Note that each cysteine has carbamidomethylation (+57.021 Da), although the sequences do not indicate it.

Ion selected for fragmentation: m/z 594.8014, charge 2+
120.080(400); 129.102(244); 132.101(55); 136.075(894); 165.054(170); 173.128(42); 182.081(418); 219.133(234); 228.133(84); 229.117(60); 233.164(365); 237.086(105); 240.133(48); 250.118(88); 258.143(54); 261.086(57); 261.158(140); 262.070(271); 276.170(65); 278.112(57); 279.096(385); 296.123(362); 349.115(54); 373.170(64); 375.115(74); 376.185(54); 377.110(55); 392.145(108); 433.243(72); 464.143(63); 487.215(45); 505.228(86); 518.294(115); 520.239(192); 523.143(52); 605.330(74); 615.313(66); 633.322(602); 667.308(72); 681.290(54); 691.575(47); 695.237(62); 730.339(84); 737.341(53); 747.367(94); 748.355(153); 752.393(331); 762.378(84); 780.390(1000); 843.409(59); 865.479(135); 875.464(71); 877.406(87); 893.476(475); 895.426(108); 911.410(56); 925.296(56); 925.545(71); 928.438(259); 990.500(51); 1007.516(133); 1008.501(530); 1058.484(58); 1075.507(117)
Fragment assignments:
  120.080 imm. F
  136.075 imm. Y
  182.081 y1
  228.133 IN internal
  233.164 a2
  240.133 KE-H2O internal
  258.143 KE internal
  261.158 b2
  276.170 FK internal
  278.112 y2-H2O
  279.096 y2-NH3
  296.123 y2
  373.170 KED internal
  376.185 DFI internal
  392.145 EDF internal
  505.228 EDFI internal
  518.294 b4
  520.239 FKED internal
  605.330 a5
  615.313 b5-H2O
  633.322 b5
  752.393 a6
  762.378 b6-H2O
  780.390 b6
  865.479 a7
  875.464 b7-H2O
  893.476 b7
  911.410 y7-NH3
  928.438 y7
  1007.516 b8
  1058.484 y8-NH3
  1075.507 y8
Peptide matches:
1) LFKEDFINY (prob. 99%)
Modified residues: none
Chemical formula: C58H81N11O16
Calculated monoisotopic mass: 1187.5863 Da
Mass error: +1.7 ppm
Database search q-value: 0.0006
Observed mass: 1187.588 Da
Order taken from the database: K3-E4

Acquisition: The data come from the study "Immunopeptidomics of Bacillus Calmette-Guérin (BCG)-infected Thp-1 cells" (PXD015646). Experimental condition: organism: Homo sapiens infected with Mycobacterium bovis BCG; strain: THP-1; material: macrophage-like cells (PMA-differentiated); treatment: infection with BCG-GFP; extract: HLA class I-bound peptides (W6/32 immunoprecipitation); fraction: pooled odd HPLC fractions. No protease was used to prepare these peptides. Data acquired on Orbitrap Fusion Lumos.